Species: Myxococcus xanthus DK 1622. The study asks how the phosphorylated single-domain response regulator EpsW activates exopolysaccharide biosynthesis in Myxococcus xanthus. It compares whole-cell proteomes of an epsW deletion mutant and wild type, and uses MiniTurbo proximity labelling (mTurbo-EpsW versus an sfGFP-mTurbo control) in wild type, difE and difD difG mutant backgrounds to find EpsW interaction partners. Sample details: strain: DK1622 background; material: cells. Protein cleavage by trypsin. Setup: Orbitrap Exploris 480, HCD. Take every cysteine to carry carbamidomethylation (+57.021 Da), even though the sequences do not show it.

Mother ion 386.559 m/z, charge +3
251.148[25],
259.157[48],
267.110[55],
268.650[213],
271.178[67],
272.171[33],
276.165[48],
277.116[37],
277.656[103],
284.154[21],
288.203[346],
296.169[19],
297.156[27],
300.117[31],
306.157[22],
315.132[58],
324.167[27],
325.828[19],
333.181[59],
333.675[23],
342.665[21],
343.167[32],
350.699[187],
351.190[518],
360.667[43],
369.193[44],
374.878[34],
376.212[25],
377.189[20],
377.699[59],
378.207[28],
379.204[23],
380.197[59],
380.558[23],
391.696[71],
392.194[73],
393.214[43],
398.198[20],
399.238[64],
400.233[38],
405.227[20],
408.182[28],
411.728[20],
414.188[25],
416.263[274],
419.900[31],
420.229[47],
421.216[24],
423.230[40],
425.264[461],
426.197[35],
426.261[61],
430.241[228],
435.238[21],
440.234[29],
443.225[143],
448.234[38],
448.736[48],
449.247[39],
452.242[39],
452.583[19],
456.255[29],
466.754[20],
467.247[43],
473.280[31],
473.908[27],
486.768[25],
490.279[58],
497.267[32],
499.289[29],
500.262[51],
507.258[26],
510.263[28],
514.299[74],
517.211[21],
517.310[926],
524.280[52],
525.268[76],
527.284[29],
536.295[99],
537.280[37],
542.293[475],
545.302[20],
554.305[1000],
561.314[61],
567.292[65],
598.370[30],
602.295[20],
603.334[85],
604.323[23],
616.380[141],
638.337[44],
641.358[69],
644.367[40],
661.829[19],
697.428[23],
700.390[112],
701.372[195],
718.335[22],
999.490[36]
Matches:
1) KNAEVVTQIR: firm
Theoretical neutral mass: 1156.6564 Da
Explained intensity: 34%
Backbone bonds with an ion: 5 of 9
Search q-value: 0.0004
Organism: Myxococcus xanthus
Neutral mass: 1156.655 Da
Order not fixed by the main ion series: K1-E4, I9-R10
Fragment assignments: {"y2": 288.203, "y3": 416.263, "y4": 517.310, "y4 2+": 259.157, "y5": 616.380, "b4": 443.225, "b5": 542.293, "b6": 641.358, "y2-NH3": 271.178, "y3-NH3": 399.238, "y5-H2O": 598.370, "b3-H2O": 296.169, "b3-NH3": 297.156, "b4-NH3": 426.197, "b5-H2O": 524.280, "b5-NH3": 525.268, "a5": 514.299, "precursor-H2O 3+": 380.558, "internal NAE": 315.132}